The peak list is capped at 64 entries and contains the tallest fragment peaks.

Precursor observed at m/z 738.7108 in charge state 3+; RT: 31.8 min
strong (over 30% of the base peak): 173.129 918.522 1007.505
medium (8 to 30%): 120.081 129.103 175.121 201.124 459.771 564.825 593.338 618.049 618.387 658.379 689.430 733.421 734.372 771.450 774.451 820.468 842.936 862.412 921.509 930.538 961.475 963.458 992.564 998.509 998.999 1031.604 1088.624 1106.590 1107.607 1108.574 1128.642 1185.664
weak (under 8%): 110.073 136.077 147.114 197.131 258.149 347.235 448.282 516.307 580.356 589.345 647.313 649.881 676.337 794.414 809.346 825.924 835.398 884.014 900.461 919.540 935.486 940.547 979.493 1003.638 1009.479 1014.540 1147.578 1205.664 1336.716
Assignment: SLGSANPHNMVNATMAGLTSLK
Confidence in the match: very strong, 99%
Modified residues: none
Chemical formula: C92H156N28O31S2
Calculated mass: 2213.0933 Da
Explained intensity: 45%
Cleavages seen: 16 of 21
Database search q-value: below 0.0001
Precursor neutral mass: 2213.111 Da
Order not fixed by the main ion series: S1-L2, A5-N6, H8-N9, G17-L18, S20-L21
Assignments:
110.073 immonium H
129.103 y1-H2O+
147.114 y1+
173.129 a2+
201.124 b2+
258.149 b3+
347.235 y3+
448.282 y4+
618.387 y6+
647.313 b13++
689.430 y7+
794.414 y15++
820.468 y8+
842.936 y16++
921.509 y9+
935.486 y18++
992.564 y10+
998.509 y20-H2O++
998.999 y20-NH3++
1007.505 y20++
1009.479 b10+
1106.590 y11+
1205.664 y12+
1336.716 y13+

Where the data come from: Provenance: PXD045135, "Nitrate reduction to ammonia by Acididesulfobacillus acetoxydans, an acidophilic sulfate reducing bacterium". This one is from Acididesulfobacillus acetoxydans. Conditions of this sample: strain: DSM 29876; material: cells; medium: anoxic basal medium with glycerol and yeast extract; time: mid-exponential phase; treatment: sulfate as electron acceptor (20 mM sulfate). Digested with trypsin. Acquisition details: instrument Orbitrap Exploris 480, fragmentation HCD.